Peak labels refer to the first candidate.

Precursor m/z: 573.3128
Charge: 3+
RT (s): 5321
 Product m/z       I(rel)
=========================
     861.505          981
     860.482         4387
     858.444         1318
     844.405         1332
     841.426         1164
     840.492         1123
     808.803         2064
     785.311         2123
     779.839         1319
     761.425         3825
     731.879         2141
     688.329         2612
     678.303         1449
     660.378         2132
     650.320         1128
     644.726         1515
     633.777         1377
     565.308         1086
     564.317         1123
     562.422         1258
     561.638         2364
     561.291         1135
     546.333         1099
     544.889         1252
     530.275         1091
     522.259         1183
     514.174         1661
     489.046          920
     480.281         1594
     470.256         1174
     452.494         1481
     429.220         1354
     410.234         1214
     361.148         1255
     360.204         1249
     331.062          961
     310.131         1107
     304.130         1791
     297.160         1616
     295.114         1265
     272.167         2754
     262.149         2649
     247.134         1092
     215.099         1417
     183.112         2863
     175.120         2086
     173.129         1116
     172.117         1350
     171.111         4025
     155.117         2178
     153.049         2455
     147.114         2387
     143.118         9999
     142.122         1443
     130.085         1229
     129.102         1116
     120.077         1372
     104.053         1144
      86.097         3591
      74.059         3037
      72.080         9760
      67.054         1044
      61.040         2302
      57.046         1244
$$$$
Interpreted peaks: 175.120 -> y1, 262.149 -> y2, 546.333 -> y4, 660.378 -> y5, 761.425 -> y6, 860.482 -> y7, 480.281 -> y8++, 171.111 -> b2, 688.329 -> b7, 858.444 -> b9, 564.317 -> y10-H2O++, 143.118 -> a2, 304.130 -> internal-TMA, 72.080 -> imm V, 74.059 -> imm T, 86.097 -> imm L/I, 104.053 -> imm M, 172.117 -> b2 isotope
Assignment: GITMAVDAVVTNLK(carb)SR
Estimated probability: 0.90
Competing matches: n/a
Modified residues: carbamylation on K14 | Molecular formula: C72H128N22O24S | Calculated monoisotopic mass: 1716.9193 Da | Bonds covered: 9 of 15 | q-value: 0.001 | Protein match: Chaperonin CPN60-2 (L484_015157, W9SB24) | Position in protein: 150-165

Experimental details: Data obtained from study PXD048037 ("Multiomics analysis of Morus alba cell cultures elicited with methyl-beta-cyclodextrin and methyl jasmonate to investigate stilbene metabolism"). Species of origin: Morus alba. Morus alba cell suspension cultures were elicited with methyl-beta-cyclodextrin plus methyl jasmonate to study stilbene biosynthesis. Elicited and control cultures were sampled over a time course, and label-free proteomics was run at 24, 48 and 72 hours alongside RNA-seq used to reannotate the genome. Conditions of this sample: material: suspension culture cells; extract: total protein, phenol extraction, tryptic digest. Peptides were produced with trypsin as the protease. Instrument used: 6550 iFunnel Q-TOF LC/MS. Fragmentation used: CID.